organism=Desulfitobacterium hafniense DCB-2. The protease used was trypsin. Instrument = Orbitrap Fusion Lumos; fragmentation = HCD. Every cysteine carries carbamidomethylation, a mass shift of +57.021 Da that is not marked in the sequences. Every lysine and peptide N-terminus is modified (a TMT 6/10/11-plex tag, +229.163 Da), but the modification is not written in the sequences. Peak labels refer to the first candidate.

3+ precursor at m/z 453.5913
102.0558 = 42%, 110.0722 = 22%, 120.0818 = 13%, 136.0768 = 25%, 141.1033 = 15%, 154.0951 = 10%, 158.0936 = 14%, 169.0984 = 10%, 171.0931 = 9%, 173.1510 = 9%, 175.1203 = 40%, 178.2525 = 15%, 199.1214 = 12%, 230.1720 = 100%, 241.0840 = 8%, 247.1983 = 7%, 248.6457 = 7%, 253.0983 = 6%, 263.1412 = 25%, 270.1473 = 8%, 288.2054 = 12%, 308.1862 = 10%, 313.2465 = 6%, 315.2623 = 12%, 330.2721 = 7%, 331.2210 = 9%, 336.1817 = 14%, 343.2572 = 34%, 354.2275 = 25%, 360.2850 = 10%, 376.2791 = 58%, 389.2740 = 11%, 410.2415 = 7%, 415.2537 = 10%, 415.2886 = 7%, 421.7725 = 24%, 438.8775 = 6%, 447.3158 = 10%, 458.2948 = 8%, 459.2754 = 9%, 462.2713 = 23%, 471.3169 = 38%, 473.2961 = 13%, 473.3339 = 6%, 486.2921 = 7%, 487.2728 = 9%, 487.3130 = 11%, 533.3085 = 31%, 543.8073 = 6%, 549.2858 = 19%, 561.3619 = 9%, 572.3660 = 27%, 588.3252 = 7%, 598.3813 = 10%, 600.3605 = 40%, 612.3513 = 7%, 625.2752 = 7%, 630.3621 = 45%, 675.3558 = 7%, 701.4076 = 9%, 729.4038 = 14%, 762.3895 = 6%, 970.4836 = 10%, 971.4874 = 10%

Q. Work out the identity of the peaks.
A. 102.0558 imm. E; 158.0936 y1-NH3; 175.1203 y1; 230.1720 intact tag; 270.1473 internal PAT; 315.2623 a1; 343.2572 b1; 462.2713 y4; 471.3169 b2; 533.3085 y5; 572.3660 a3; 600.3605 b3; 612.3513 y6-H2O; 630.3621 y6; 701.4076 a4; 729.4038 b4

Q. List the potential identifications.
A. LQEEPATSVR
Confidence: 99%
Not ruled out: -

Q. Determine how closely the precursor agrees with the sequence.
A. Calculated m/z 453.5874 implies an error of +8.6 ppm.